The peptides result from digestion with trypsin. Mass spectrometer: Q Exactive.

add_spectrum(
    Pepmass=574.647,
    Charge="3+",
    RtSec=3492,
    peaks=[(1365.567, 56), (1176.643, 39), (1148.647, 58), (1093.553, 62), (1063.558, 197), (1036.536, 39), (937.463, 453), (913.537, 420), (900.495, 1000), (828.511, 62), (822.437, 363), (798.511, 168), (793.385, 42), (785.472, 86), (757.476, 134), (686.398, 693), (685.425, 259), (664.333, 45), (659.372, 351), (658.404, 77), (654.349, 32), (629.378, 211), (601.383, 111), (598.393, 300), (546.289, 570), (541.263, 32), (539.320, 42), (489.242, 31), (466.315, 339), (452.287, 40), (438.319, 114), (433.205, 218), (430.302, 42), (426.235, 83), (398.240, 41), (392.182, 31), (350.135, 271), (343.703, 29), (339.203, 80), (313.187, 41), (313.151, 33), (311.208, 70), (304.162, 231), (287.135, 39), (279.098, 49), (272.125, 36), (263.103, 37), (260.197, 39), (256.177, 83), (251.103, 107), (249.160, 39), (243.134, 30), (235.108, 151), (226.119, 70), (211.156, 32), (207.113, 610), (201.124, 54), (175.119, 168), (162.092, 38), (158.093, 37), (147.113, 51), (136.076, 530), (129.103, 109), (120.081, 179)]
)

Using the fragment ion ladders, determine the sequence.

The precursor m/z of 574.647 at charge 3+ translates to a neutral mass of 1720.919 Da.

y-ion series, C-terminus onward, starting at 19.018 (water plus a proton):
y1 175.119: +156.101 = R
y2 304.162: +129.043 = E
y3 433.205: +129.043 = E
y4 546.289: +113.084 = L/I
y5 659.372: +113.083 = L/I
y6 822.437: +163.065 = Y
y7 937.463: +115.026 = D
y8 1036.536: +99.073 = V
y9 1093.553: +57.017 = G
Step from the final y ion to the whole peptide (MH+): 628.37 = a stretch of undetermined residues

The b series goes from the N-terminus, and its starting value is a proton (1.007):
b2 256.177: +255.170 = a gap that could be R + V
b4 466.315: +210.138 = a gap that could be L/I + P
b5 629.378: +163.063 = Y
b6 686.398: +57.020 = G
b7 785.472: +99.074 = V
b8 900.495: +115.023 = D
b9 1063.558: +163.063 = Y
b10 1176.643: +113.085 = L/I

So far the sequence reads <gap 255.170><gap 210.138>YGVDYLLEER, with masses in place of the unread parts. Read L as L or I.

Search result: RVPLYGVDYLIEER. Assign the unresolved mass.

- RV: calculated 255.170, observed 255.170
- PL: calculated 210.137, observed 210.138
Peptide mass: 1720.915 Da (calculated).

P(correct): 99%
Peak labels: 120.081 b2-NH3++; 136.076 immonium Y; 158.093 y1-NH3+; 175.119 y1+; 243.134 internal-IE; 251.103 internal-DY-CO; 256.177 b2+; 272.125 internal-GVD; 279.098 internal-DY; 287.135 y2-NH3+; 304.162 y2+; 343.703 b6++; 392.182 internal-DYL; 433.205 y3+; 438.319 a4+; 466.315 b4+; 546.289 y4+; 601.383 a5+; 629.378 b5+; 658.404 a6+; 659.372 y5+; 686.398 b6+; 757.476 a7+; 785.472 b7+; 822.437 y6+; 900.495 b8+; 937.463 y7+; 1036.536 y8+; 1063.558 b9+; 1093.553 y9+; 1148.647 a10+; 1176.643 b10+
Looks chimeric with: SFDLSPAGIIK, charge 2, m/z 574.32; its peaks: 147.113 y1+; 235.108 b2+; 260.197 y2+; 350.135 b3+; 430.302 y4+; 598.393 y6+; 685.425 y7+; 798.511 y8+; 913.537 y9+